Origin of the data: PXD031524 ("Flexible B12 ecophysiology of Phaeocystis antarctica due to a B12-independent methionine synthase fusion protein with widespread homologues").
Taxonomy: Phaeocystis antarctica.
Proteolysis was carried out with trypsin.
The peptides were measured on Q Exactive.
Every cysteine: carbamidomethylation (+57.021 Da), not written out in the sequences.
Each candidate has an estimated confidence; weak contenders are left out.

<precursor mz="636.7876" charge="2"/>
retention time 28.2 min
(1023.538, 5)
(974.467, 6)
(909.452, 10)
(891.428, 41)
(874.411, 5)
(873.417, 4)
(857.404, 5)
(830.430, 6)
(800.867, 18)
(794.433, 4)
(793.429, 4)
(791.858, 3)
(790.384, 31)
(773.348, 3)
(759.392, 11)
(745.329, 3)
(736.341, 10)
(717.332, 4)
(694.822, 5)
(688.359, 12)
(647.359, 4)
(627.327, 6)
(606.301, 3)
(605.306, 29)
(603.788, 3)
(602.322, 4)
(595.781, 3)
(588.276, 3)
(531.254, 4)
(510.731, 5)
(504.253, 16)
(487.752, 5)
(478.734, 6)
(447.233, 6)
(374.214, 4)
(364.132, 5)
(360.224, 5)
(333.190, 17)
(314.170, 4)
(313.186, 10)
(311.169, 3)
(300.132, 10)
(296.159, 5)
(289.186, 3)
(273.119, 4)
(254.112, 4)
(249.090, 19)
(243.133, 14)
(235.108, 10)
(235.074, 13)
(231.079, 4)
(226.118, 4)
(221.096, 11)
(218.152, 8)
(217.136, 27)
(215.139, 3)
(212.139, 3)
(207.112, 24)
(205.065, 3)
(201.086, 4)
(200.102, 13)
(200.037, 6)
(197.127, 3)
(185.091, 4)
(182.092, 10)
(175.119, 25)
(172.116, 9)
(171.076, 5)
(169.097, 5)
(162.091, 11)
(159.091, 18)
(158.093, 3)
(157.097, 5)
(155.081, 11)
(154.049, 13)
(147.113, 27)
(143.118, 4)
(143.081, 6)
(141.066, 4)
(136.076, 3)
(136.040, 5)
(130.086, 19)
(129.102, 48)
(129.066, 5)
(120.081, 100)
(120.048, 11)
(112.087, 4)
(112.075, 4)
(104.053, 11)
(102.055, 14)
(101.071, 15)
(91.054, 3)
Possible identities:
- FSM[Oxidation]TGQTGNWK (0.99)
Modified residues: oxidation on M3
Explained intensity: 53%
Bonds covered: 8 of 10
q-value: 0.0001
Neutral mass: 1271.561 Da
Residues whose order the peaks leave open: F1-S2, G5-Q6
What each peak is:
101.07	Q immonium
104.05	M immonium
120.08	F immonium
129.10	y1-H2O
130.09	y1-NH3
147.11	y1
159.09	W immonium
207.11	a2
221.10	internal-M[Oxidation]T-CO
231.08	internal-M[Oxidation]T-H2O
235.07	internal-SM[Oxidation]
235.11	b2
249.09	internal-M[Oxidation]T
273.12	internal-TGN
333.19	y2
364.13	b3-H2O
447.23	y3
504.25	y4
510.73	y9-H2O²⁺
588.28	y5-NH3
605.31	y5
773.35	y7-NH3
790.38	y7
873.42	y8-H2O
874.41	y8-NH3
891.43	y8
974.47	y9-CH4SO
Further peaks fit a co-eluting peptide: QALEAAGGDVAAAK/2 at m/z 636.34, with b2 200.10, y3 289.19, b3 313.19, y4 360.22, y8 688.36, y10 830.43